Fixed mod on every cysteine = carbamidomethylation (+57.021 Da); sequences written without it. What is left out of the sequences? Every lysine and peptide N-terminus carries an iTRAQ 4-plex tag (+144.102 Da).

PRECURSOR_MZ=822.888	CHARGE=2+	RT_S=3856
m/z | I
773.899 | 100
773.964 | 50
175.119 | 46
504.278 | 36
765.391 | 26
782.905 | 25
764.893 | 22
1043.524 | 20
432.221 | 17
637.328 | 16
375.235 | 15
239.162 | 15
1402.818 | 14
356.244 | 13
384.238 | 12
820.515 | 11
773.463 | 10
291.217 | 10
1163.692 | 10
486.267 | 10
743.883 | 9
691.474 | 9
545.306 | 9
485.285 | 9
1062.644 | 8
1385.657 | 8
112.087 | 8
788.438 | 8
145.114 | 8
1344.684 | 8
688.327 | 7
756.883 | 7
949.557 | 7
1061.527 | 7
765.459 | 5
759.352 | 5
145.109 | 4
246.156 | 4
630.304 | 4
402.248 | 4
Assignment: ESALSRAS(+79.97)DESLR
Estimated confidence: 0.95
Modifications: phosphorylation on S8
Calculated monoisotopic mass: 1643.7638 Da
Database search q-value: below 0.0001
Organism: Mus musculus
Order not shown by the fragments: E1-A3, S5-R6, A7-D9, S11-L12
Ion assignments:
- 773.899: prec-98^2
- 175.119: y1
- 504.278: y4
- 1043.524: b9-98
- 432.221: b3
- 637.328: y12-98^2
- 375.235: y3
- 486.267: y4-18
- 545.306: b4
- 112.087: imm. R-17
- 788.438: b6
- 688.327: y6-98
- 145.109: intact tag
- 246.156: a1
- 630.304: b11-98^2

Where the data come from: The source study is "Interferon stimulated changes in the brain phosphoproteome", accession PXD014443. The biological source of the sample is Mus musculus. The digestion used trypsin. Data were collected on Q Exactive.